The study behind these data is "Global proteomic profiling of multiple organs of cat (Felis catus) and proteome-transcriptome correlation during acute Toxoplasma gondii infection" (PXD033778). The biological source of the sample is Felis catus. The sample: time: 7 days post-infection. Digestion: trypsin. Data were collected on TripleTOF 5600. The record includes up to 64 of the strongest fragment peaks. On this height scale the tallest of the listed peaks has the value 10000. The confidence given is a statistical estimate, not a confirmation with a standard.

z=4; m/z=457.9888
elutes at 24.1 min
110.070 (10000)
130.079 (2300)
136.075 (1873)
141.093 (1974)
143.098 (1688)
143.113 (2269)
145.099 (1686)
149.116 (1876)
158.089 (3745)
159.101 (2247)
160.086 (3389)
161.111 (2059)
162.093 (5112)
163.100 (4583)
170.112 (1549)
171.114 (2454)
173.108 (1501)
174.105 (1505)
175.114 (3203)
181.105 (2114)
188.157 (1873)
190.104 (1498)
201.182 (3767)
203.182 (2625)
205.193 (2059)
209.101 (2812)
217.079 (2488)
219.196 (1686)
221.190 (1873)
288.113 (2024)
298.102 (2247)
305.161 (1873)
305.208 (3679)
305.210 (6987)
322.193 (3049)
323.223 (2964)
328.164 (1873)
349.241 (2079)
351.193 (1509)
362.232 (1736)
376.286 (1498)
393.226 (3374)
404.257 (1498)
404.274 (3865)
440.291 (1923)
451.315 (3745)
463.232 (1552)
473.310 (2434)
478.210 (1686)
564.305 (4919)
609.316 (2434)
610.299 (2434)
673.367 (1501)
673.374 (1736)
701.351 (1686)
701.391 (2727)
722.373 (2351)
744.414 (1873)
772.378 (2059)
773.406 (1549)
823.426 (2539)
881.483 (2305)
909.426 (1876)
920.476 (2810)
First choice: [iTRAQ8plex]-VC[Carbamidomethyl]HAHPTLSEAFR
P(correct): 0.99
Molecular formula: C73[13C]7H125N24[15N]O22S
Calculated mass: 1827.9357 Da
Mass error: -5.2 ppm
Cleavages seen: 8 of 12
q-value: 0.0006
From protein: Dihydrolipoyl dehydrogenase (DLD, A0ABI7X6D9)
Residues: 483-495
Protein's organism: Felis catus
Stretches of unproven order: A4-H5, L8-E10, F12-R13
Peak assignments:
| m/z | ion |
|---|---|
| 322.193 | y2 |
| 393.226 | y3 |
| 722.373 | y6 |
| 823.426 | y7 |
| 920.476 | y8 |
| 404.274 | b1 |
| 564.305 | b2 |
| 351.193 | b3++ |
| 158.089 | y1-NH3 |
| 305.161 | y2-NH3 |
| 376.286 | a1 |
| 673.374 | a3 |
| 110.070 | immonium H |
| 305.210 | cleaved tag |